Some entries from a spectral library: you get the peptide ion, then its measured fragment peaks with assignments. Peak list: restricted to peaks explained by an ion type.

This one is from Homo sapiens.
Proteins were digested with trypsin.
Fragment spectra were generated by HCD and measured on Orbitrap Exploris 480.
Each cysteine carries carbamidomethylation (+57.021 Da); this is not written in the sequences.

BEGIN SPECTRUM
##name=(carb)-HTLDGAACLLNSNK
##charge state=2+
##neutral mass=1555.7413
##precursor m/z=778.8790
MZ,intensity,assignment
1376.665,321,y(13)
1275.614,462,y(12)
1162.548,588,y(11)
1047.524,609,y(10)
990.494,156,y(9)
919.464,336,y(8)
902.429,120,y(8)-NH3
848.428,337,y(7)
688.396,162,y(6)
575.311,326,y(5)
510.228,131,b(4)
462.232,634,y(4)
445.205,200,y(4)-NH3
377.191,114,b(3)-H2O
348.187,283,y(3)
282.119,576,b(2)
264.109,253,b(2)-H2O
261.155,246,y(2)
244.128,148,y(2)-NH3
202.083,142,int NS
181.072,999,b(1)
153.077,807,a(1)
147.112,505,y(1)
133.043,113,C(cam) immonium
130.086,160,y(1)-NH3
129.102,730,y(1)-H2O
END SPECTRUM
Reliability: 90%

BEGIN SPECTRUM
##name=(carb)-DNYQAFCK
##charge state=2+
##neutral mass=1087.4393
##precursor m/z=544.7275
MZ,intensity,assignment
816.366,142,y(6)
653.306,214,y(5)
636.280,415,y(5)-NH3
525.246,633,y(4)
454.210,350,y(3)
307.143,828,y(2)
289.132,115,y(2)-H2O
273.082,321,b(2)
159.040,376,b(1)
147.112,750,y(1)
136.075,999,Y immonium
133.043,304,C(cam) immonium
131.045,344,a(1)
130.086,329,y(1)-NH3
129.102,431,y(1)-H2O
120.080,165,F immonium
END SPECTRUM
Reliability: 90%

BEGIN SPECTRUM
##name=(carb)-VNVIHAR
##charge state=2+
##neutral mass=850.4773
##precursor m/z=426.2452
MZ,intensity,assignment
709.409,685,y(6)
595.367,412,y(5)
496.297,999,y(4)
383.213,662,y(3)
356.192,113,b(3)
338.182,112,b(3)-H2O
257.123,495,b(2)
246.155,215,y(2)
175.121,719,y(1)
158.092,166,y(1)-NH3
143.081,640,b(1)
END SPECTRUM
Reliability: 85%

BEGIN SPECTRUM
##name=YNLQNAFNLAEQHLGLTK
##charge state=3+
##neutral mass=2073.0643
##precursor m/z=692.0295
MZ,intensity,assignment
1441.760,26,y(13)
1370.737,50,y(12)
1223.682,93,y(11)
1109.623,82,y(10)
996.545,229,y(9)
925.511,126,y(8)
779.441,30,y(7)-NH3
668.401,74,y(6)
531.346,59,y(5)
418.264,105,y(4)
391.195,63,b(3)
356.192,51,int NLQ
333.154,69,int NAF
314.144,38,int QNA
278.113,459,b(2)
262.118,58,int FN
261.086,102,b(2)-NH3
250.117,58,a(2)
248.160,65,y(2)
243.108,37,int QN
242.149,86,int LQ
228.133,57,int NL
200.139,73,int NL-CO
186.087,45,int NA
185.128,43,int LA
158.092,37,int NA-CO
157.133,88,int LA-CO
147.113,106,y(1)
136.075,999,Y immonium
130.086,58,y(1)-NH3
129.102,173,y(1)-H2O
120.081,249,F immonium
END SPECTRUM
Reliability: 99%